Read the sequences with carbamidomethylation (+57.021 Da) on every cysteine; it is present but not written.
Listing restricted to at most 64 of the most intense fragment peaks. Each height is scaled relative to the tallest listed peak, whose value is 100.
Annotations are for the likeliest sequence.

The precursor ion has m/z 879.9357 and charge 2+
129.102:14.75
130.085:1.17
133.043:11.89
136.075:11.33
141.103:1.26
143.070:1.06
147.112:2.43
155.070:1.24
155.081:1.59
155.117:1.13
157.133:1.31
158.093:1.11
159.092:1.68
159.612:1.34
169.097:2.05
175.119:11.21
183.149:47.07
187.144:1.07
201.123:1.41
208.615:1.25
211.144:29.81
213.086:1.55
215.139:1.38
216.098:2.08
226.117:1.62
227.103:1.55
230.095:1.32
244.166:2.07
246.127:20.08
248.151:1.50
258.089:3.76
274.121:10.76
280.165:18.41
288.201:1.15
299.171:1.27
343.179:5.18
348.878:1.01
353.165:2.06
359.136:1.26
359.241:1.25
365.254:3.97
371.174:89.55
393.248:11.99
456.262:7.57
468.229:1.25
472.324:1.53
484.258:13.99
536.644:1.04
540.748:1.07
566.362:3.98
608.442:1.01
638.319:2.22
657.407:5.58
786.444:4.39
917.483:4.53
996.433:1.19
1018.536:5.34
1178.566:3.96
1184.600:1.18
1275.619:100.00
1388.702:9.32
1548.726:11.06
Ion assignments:
175.119: y1 +R
288.201: y2 +L
359.241: y3 +A
472.324: y4 +L
657.407: y6 +AN
786.444: y7 +E
917.483: y8 +M
1018.536: y9 +T
1178.566: y10 +C
1275.619: y11 +P
638.319: y11++
1388.702: y12 +L
1548.726: y13 +C
211.144: b2 +PI
371.174: b3 +C
484.258: b4 +L
158.093: y1-NH3
353.165: b3-H2O
183.149: a2
343.179: a3
456.262: a4
230.095: PC-CO internal
246.127: IC-CO internal
258.089: PC internal
274.121: IC internal
299.171: ANL internal
359.136: PCT internal
133.043: immonium C(cam)
Proposed sequence: PICLPCTMEANLALR [very strong]
Modified residues: only the fixed ones; Calculated monoisotopic mass: 1757.8627 Da; Intensity explained: 80%; Bond coverage: 12 of 14; Source protein: Complement C2 (C2, P06681); Location: 579-593; Taxon: Homo sapiens; Precursor neutral mass: 1757.857 Da; Order not shown by the fragments: P1-I2, A10-N11

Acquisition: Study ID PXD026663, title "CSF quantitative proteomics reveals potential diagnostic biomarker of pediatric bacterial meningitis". Organism of origin: Homo sapiens. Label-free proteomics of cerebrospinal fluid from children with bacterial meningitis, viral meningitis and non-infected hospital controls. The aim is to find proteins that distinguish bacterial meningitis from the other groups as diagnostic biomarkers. Recorded for this sample: material: cerebrospinal fluid. Peptides were generated by digestion with trypsin. Acquired on Q Exactive. Note that fragments of known charge are reported as if singly charged.